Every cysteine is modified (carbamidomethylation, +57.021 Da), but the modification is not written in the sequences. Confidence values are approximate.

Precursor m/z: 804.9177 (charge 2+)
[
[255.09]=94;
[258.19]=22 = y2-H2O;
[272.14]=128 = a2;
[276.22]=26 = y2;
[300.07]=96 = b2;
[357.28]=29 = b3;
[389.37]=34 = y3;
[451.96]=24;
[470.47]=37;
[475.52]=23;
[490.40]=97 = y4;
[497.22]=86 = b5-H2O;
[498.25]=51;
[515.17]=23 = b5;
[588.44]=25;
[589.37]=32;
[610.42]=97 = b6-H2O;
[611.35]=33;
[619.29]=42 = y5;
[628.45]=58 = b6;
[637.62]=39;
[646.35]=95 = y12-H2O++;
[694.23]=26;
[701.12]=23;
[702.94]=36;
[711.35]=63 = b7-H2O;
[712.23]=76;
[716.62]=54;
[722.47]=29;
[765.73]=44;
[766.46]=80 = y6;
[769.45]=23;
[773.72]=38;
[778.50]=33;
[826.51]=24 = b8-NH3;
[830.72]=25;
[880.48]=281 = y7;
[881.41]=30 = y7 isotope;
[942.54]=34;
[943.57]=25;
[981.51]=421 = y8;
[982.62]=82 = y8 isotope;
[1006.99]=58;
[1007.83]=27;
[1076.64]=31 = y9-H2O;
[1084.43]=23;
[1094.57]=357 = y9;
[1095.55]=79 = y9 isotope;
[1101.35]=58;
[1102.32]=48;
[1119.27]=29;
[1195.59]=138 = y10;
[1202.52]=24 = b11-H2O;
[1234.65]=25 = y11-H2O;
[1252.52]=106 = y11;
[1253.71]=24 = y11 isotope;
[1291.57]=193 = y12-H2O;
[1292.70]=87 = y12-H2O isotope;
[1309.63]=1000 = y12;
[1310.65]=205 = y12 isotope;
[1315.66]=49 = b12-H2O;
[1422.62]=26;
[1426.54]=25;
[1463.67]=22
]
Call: WLGGTLTNFETIQ(deam)K (prob. 0.99)
Formula: C74H113N17O23; Monoisotopic mass: 1607.8195 Da; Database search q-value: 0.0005; Organism: Bacillus subtilis; Observed mass: 1607.821 Da

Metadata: Sample species: Bacillus subtilis subsp. subtilis str. 168. Peptides were generated by digestion with trypsin. MS used: Q Exactive Plus. Fragment m/z values are accurate only to about 0.5.